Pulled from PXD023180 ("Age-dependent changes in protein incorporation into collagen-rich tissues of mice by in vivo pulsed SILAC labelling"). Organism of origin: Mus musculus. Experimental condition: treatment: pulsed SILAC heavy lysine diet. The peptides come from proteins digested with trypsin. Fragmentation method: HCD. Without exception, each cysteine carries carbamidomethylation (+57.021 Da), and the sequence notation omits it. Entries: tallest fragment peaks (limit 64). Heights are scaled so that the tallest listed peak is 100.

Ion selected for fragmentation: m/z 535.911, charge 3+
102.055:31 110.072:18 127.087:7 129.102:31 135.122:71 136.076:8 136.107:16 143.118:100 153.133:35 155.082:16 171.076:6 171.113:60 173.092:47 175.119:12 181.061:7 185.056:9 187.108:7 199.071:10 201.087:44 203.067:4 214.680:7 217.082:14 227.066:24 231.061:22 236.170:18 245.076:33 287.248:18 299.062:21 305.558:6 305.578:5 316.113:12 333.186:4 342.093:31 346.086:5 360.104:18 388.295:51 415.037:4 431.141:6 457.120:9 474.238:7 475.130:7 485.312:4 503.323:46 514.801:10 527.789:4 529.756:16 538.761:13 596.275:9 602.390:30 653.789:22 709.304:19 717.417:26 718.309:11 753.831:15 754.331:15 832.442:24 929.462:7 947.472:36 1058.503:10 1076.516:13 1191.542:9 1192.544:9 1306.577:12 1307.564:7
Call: VAEDDEDDDVDTK[+6.0201]K[+6.0201] (0.99)
Modifications: a heavy SILAC label on K13 and a heavy SILAC label on K14
Formula: C51[13C]12H100N16O32
Explained intensity: 84%
Cleavages seen: 13 of 13
Neutral mass: 1604.711 Da
Residues whose order the peaks leave open: none
Peaks accounted for:
y1	153.133
y2	287.248
y3	388.295
y4	503.323
y5	602.390
y6	717.417
y7	832.442
y8	947.472
y8^2	474.238
y9	1076.516
y9^2	538.761
y10	1191.542
y10^2	596.275
y11	1306.577
y11^2	653.789
y12^2	718.309
y13^2	753.831
b2	171.113
y1-H2O	135.122
y1-NH3	136.107
y4-H2O	485.312
y8-H2O	929.462
y9-H2O	1058.503
y9-H2O^2	529.756
y12-H2O^2	709.304
a2	143.118
internal AE-CO	173.092
internal DT-H2O	199.071
internal AE	201.087
internal DD-CO	203.067
internal DT	217.082
internal ED-H2O	227.066
internal DD	231.061
internal TK[+6.0201]	236.170
internal ED	245.076
internal AED	316.113
internal EDD-H2O	342.093
internal DDD	346.086
internal EDD	360.104
internal AEDD	431.141
internal DDED	475.130
imm(E)	102.055
y13^2 13C	754.331
y10 13C	1192.544